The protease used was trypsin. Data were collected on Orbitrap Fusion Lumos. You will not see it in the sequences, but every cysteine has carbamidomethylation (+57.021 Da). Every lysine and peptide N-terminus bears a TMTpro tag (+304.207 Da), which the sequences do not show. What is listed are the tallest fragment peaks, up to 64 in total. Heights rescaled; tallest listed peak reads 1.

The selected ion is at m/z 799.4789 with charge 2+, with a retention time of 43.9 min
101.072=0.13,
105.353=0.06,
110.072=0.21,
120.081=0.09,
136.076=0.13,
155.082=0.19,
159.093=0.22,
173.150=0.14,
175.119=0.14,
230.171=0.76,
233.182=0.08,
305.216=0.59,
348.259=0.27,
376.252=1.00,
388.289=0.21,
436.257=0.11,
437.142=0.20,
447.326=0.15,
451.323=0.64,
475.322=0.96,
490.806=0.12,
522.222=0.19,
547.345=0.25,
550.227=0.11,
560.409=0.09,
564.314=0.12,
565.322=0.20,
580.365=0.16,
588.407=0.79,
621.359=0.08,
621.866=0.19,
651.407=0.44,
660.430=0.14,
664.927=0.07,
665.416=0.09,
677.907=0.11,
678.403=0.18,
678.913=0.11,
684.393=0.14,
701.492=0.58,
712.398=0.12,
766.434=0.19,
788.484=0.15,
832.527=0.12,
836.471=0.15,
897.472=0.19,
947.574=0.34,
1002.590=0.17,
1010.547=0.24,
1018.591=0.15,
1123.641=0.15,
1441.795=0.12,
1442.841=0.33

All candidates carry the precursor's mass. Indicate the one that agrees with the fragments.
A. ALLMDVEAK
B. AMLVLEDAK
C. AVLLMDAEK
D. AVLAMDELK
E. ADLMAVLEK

AVLLMDAEK, candidate C. Ion matches (b and y): 4 for A, 4 for B, 13 for C, 6 for D and 4 for E.

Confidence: confident, 99%
Assigned peaks: cleaved tag at 305.216; a(1) at 348.259; b(1) at 376.252; a(2) at 447.326; y(1) at 451.323; b(2) at 475.322; a(3) at 560.409; y(2) at 580.365; b(3) at 588.407; y(3) at 651.407; b(4) at 701.492; y(4) at 766.434; b(5) at 832.527; y(5) at 897.472; y(6) at 1010.547; b(7) at 1018.591; y(7) at 1123.641